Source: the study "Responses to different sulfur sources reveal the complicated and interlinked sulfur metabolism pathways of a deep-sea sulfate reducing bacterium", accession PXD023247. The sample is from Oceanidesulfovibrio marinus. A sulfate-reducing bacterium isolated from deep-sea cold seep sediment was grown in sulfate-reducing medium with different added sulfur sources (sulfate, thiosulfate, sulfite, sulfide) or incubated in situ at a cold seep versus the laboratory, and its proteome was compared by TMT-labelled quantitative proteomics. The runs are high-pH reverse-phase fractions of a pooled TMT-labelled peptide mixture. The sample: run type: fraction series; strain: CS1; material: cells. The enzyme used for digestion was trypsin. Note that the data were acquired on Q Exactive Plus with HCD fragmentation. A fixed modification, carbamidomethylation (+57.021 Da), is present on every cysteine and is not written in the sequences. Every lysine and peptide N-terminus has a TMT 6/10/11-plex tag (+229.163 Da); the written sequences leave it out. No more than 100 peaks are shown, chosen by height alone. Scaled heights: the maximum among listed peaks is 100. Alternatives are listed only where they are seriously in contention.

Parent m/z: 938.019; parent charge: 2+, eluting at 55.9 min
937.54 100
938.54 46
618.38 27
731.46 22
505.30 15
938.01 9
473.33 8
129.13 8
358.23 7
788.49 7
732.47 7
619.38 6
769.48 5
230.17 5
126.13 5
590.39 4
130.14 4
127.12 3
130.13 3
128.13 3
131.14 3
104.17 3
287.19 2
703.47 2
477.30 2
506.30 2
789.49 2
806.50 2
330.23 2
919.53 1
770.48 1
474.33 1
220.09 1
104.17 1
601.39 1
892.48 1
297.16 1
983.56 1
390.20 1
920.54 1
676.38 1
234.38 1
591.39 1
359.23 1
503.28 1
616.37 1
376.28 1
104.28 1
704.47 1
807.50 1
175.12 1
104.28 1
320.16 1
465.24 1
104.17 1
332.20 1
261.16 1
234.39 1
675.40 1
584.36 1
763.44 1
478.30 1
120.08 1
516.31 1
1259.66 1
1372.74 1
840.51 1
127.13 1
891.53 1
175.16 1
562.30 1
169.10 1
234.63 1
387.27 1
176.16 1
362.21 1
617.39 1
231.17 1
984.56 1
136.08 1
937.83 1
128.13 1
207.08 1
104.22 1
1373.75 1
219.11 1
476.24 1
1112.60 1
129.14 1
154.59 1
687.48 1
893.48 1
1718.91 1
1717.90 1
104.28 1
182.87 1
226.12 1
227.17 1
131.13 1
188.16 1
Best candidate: CILFEPQLEELVR
Confidence: 0.90
Elemental formula: C82[13C]4H140N19[15N]O24S
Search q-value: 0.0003
Annotated peaks:
120.08  immonium F
126.13  reporter
127.12  reporter
127.13  reporter
128.13  reporter
128.13  reporter
129.13  reporter
129.14  reporter
130.13  reporter
130.14  reporter
131.13  reporter
131.14  reporter
175.12  y1
230.17  cleaved tag
231.17  cleaved tag+i
362.21  a1
387.27  y3
390.20  b1
503.28  b2
516.31  y4
616.37  b3
763.44  b4
892.48  b5
893.48  b5+i
938.01  parent²⁺
983.56  y8
984.56  y8+i
1112.60  y9
1259.66  y10
1372.74  y11
1373.75  y11+i